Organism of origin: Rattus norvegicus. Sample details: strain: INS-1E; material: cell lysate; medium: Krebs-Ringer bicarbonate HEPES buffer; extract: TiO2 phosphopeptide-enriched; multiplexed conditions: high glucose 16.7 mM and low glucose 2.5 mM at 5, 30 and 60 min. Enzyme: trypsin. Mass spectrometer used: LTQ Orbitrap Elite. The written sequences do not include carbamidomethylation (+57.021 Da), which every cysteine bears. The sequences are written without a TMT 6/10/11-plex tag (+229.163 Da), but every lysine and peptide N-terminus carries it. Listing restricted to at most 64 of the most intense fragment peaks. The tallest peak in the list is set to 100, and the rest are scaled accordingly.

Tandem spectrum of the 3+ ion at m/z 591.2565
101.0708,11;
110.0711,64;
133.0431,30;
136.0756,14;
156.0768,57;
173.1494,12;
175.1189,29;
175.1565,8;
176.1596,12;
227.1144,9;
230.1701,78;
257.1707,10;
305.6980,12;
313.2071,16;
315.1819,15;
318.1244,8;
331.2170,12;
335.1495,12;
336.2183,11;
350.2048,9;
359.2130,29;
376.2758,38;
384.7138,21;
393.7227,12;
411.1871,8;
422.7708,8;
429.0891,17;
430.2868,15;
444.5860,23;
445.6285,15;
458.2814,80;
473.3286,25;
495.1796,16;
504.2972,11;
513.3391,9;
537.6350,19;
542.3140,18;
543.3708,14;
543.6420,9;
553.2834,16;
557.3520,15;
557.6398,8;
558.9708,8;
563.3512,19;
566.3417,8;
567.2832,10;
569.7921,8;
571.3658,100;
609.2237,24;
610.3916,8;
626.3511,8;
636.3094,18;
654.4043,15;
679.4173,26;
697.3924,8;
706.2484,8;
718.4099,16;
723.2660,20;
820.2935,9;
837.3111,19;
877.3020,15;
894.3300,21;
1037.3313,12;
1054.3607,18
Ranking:
1) EVLM(ox)CGNNNCCR | 0.99
PTMs: oxidation on M4
Chemical formula: C64[13C]4H115N22[15N]O24S4
Calculated monoisotopic mass: 1770.7473 Da
Intensity explained: 45%
Bond coverage: 11 of 11
From protein: DNA (cytosine-5)-methyltransferase 3A (Dnmt3a, Q1LZ53)
Location: 541-552
Protein's organism: Rattus norvegicus
Observed mass: 1770.748 Da
Explained peaks:
C(cam) immonium: 133.0431
y1: 175.1189
whole tag: 230.1701
y2-NH3: 318.1244
a1: 331.2170
y2: 335.1495
b1: 359.2130
a2: 430.2868
b2: 458.2814
y3: 495.1796
a3: 543.3708
b3: 571.3658
y4: 609.2237
b4-CH4SO: 654.4043
y5: 723.2660
y6: 837.3111
y7-NH3: 877.3020
y7: 894.3300
y8-NH3: 1037.3313
y8: 1054.3607